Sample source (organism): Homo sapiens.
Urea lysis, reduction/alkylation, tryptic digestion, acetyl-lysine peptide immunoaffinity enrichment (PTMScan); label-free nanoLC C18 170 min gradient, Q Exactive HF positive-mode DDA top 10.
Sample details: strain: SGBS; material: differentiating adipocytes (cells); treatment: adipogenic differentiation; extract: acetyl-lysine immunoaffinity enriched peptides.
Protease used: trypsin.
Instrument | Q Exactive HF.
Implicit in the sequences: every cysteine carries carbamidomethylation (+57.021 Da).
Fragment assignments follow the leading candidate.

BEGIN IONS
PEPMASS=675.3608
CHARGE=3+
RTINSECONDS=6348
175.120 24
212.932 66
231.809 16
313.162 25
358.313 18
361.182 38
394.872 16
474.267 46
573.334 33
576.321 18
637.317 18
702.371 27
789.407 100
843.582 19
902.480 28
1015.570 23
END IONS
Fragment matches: 175.120 (y1), 361.182 (y3), 474.267 (y4), 573.334 (y5), 702.371 (y6), 789.407 (y7), 902.480 (y8), 1015.570 (y9)
Best candidate: GVDEGPNGLK(+42.01)LISEVIGER
Chance of being right: 0.85
Close rivals: (+42.01)-GVDEGPNGLKLISEVIGER (confidence 0.05)
Modifications: acetylation on K10 | Chemical formula: C87H146N24O31 | Theoretical neutral mass: 2023.0586 Da | Precursor mass error: +1.0 ppm | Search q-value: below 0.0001